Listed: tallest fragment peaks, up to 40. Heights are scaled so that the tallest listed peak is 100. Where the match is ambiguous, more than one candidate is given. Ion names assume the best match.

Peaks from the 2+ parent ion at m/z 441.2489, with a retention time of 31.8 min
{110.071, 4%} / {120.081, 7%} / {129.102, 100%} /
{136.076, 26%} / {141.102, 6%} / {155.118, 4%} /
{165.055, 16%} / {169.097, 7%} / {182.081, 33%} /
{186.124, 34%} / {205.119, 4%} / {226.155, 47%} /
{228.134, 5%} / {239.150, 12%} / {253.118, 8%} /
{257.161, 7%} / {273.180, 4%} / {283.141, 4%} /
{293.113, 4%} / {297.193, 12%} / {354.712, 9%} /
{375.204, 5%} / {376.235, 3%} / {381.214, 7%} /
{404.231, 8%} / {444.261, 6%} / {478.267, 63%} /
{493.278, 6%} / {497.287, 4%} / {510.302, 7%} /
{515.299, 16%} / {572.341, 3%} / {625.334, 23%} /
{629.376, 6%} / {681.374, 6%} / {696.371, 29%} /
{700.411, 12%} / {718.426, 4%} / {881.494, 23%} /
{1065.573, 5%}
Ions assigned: {"120.081": "immonium F", "136.076": "immonium Y", "169.097": "b(2)-NH3", "182.081": "y(1)", "186.124": "b(2)", "226.155": "internal PK", "239.150": "b(3)-H2O", "253.118": "y(2)", "257.161": "b(3)", "297.193": "internal PKA", "376.235": "a(4)", "381.214": "y(3)", "404.231": "b(4)", "444.261": "internal KAFP", "478.267": "y(4)", "625.334": "y(5)", "629.376": "b(6)", "696.371": "y(6)", "700.411": "b(7)", "881.494": "parent"}
Best candidate: GKAFPKAY (99%)
Elemental formula: C43H64N10O10
Theoretical neutral mass: 880.4807 Da
Explained intensity: 63%
Bond coverage: 6 of 7
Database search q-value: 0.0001
Precursor neutral mass: 880.483 Da

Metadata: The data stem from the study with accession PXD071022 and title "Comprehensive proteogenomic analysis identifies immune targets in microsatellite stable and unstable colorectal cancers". The biological material was derived from Homo sapiens. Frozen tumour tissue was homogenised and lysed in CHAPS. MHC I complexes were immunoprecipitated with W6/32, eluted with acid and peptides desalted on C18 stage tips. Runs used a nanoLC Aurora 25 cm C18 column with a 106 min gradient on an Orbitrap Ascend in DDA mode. Recorded for this sample: material: primary tumor tissue (colon); clinical group: colorectal adenocarcinoma; extract: HLA class I peptides (W6/32 immunoprecipitation). Peptides analyzed as is, no protease digest. The spectra were recorded on Orbitrap Ascend.